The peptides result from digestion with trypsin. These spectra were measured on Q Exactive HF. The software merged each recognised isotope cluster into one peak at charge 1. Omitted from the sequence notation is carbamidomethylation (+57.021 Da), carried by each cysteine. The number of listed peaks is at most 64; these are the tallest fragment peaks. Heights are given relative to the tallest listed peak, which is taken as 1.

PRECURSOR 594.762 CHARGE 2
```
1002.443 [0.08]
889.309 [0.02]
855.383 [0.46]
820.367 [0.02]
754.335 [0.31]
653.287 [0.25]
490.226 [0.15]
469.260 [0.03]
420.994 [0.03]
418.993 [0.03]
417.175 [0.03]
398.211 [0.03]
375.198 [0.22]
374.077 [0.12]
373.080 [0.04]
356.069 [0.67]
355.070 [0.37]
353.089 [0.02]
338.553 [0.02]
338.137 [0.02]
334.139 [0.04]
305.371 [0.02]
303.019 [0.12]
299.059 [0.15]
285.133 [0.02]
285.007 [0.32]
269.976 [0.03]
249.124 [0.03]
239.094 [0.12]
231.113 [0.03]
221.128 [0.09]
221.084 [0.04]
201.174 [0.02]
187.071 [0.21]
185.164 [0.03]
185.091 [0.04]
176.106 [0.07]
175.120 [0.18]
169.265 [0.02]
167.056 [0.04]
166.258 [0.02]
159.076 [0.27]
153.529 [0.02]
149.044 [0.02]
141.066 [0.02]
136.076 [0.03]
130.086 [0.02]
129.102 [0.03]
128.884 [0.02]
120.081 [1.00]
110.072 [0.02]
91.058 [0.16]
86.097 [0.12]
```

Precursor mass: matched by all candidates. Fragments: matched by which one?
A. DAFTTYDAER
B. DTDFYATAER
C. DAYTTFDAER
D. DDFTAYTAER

The answer is A.

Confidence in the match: high
Labelled peaks:
- F immonium, 120.081
- Y immonium, 136.076
- a2, 159.076
- y1, 175.120
- b2, 187.071
- int(FT-CO), 221.128
- int(FT-H2O), 231.113
- int(FT), 249.124
- b3, 334.139
- y3, 375.198
- b4-H2O, 417.175
- y4, 490.226
- y5, 653.287
- y6, 754.335
- y7, 855.383
- y8, 1002.443